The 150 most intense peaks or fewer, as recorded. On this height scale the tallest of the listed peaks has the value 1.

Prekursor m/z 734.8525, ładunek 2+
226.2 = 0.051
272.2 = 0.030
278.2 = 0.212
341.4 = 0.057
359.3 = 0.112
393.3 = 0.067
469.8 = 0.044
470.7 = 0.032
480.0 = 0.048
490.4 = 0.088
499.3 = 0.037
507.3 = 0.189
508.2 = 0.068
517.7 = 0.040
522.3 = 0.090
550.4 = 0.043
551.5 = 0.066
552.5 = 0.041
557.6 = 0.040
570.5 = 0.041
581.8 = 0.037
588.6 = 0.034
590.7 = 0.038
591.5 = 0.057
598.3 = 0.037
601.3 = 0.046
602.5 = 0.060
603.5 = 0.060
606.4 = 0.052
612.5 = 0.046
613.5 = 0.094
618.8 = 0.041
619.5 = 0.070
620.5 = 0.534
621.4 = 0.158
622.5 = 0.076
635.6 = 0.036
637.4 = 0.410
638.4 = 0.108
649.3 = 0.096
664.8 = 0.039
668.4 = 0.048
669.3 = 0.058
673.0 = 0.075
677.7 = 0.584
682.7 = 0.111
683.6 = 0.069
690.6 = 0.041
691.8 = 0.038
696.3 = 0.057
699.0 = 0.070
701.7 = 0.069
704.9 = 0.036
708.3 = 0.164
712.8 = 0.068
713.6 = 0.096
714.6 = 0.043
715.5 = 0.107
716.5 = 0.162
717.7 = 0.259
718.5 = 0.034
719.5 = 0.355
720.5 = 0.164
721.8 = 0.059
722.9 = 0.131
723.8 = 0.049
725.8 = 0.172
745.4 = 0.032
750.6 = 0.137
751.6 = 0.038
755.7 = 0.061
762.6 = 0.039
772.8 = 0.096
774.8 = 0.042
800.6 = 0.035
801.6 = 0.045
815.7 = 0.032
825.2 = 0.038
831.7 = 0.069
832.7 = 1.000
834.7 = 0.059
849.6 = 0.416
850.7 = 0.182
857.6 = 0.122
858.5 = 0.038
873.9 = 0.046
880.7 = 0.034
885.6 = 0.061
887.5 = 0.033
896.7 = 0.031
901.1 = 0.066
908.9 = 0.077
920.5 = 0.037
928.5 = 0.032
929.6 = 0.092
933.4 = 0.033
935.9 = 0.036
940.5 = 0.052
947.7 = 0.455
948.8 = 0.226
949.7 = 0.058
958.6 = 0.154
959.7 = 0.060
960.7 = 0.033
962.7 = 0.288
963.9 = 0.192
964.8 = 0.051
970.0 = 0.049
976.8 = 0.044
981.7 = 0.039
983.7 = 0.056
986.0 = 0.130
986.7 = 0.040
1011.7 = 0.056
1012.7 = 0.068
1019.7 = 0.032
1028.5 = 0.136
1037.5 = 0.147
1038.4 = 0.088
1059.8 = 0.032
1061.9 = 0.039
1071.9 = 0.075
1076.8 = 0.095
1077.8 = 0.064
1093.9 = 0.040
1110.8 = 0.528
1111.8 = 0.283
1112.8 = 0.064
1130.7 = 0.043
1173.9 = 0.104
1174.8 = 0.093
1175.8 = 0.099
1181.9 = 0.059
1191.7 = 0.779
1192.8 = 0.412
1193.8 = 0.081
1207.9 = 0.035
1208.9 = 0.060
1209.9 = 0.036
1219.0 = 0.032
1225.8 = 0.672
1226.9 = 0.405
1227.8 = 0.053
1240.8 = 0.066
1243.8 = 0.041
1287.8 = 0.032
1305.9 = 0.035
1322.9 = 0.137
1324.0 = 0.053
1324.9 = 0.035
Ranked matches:
* DKDYDLVLNDMK - very strong, 99%
Molecular formula: C63H101N15O23S | Monoisotopic mass: 1467.6915 Da | Cleavages seen: 10 of 11 | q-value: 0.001 | Protein: Deoxyribose-phosphate aldolase (deoC, Q6MSE7) | Position in protein: 101-112 | Precursor neutral mass: 1467.690 Da
Interpreted peaks:
ion	m/z
y3	393.3
y4	507.3
y5	620.5
y6	719.5
y7	832.7
y8	947.7
y9	1110.8
y10	1225.8
y10 2+	613.5
y11 2+	677.7
b3	359.3
b4	522.3
b5	637.4
b6	750.6
b7	849.6
b8	962.7
b10	1191.7
y4-NH3	490.4
y5-H2O	602.5
y8-H2O	929.6
b2-H2O	226.2
b3-H2O	341.4
precursor-H2O 2+	725.8
y4 isotope	508.2
y5 isotope	621.4
b5 isotope	638.4
y6 isotope	720.5
b6 isotope	751.6
b7 isotope	850.7
y8 isotope	948.8
b8 isotope	963.9
y9 isotope	1111.8
b10 isotope	1192.8
y10 isotope	1226.9

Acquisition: Organisms in this study: Mycoplasmoides genitalium G37 and Mycoplasma mycoides subsp. capri str. GM12. Experimental condition: strain: JCVI-Syn3A; material: membrane-enriched cell fraction; genotype: synthetic minimal genome; medium: SP4 medium with 3 mg/mL maltose; time: stationary phase; extract: trypsin/Lys-C digest, C18 cleanup. The enzyme used for digestion was trypsin. For these measurements the instrument was LTQ Orbitrap Velos Pro. Fragment tolerance: 0.5 m/z.